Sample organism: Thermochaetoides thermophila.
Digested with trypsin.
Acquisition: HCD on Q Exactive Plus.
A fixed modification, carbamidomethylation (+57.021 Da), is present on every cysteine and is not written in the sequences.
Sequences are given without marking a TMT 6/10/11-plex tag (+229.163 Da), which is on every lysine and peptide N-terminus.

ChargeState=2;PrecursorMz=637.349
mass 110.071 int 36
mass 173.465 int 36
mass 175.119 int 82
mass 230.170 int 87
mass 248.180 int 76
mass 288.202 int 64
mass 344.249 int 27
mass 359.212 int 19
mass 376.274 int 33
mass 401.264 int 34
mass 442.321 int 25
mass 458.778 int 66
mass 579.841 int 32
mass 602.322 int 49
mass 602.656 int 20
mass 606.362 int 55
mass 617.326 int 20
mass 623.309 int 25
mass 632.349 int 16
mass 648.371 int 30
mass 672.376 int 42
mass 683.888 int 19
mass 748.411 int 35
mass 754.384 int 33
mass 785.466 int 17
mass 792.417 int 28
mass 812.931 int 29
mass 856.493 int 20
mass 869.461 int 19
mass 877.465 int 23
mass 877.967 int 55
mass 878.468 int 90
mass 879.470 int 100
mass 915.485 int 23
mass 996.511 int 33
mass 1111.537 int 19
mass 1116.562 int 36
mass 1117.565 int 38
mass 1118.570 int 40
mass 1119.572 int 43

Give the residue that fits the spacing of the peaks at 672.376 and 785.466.
Subtraction gives 113.090, which matches the residue mass of leucine or isoleucine (L/I) (113.084).

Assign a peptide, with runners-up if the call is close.
EALELANER - 99%

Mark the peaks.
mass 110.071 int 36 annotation ?
mass 173.465 int 36 annotation ?
mass 175.119 int 82 annotation y1
mass 230.170 int 87 annotation tag ion
mass 248.180 int 76 annotation ?
mass 288.202 int 64 annotation ?
mass 344.249 int 27 annotation ?
mass 359.212 int 19 annotation b1
mass 376.274 int 33 annotation ?
mass 401.264 int 34 annotation ?
mass 442.321 int 25 annotation ?
mass 458.778 int 66 annotation ?
mass 579.841 int 32 annotation ?
mass 602.322 int 49 annotation y5
mass 602.656 int 20 annotation ?
mass 606.362 int 55 annotation ?
mass 617.326 int 20 annotation ?
mass 623.309 int 25 annotation ?
mass 632.349 int 16 annotation ?
mass 648.371 int 30 annotation ?
mass 672.376 int 42 annotation b4
mass 683.888 int 19 annotation ?
mass 748.411 int 35 annotation ?
mass 754.384 int 33 annotation ?
mass 785.466 int 17 annotation b5
mass 792.417 int 28 annotation ?
mass 812.931 int 29 annotation ?
mass 856.493 int 20 annotation b6
mass 869.461 int 19 annotation ?
mass 877.465 int 23 annotation ?
mass 877.967 int 55 annotation ?
mass 878.468 int 90 annotation ?
mass 879.470 int 100 annotation ?
mass 915.485 int 23 annotation y8
mass 996.511 int 33 annotation ?
mass 1111.537 int 19 annotation ?
mass 1116.562 int 36 annotation ?
mass 1117.565 int 38 annotation ?
mass 1118.570 int 40 annotation ?
mass 1119.572 int 43 annotation ?
Likely also present: VKDDLEHAEEIR, 3+, precursor 638.02. Ions: y2 288.202, y5 617.326, y6 754.384, y8 996.511, y9 1111.537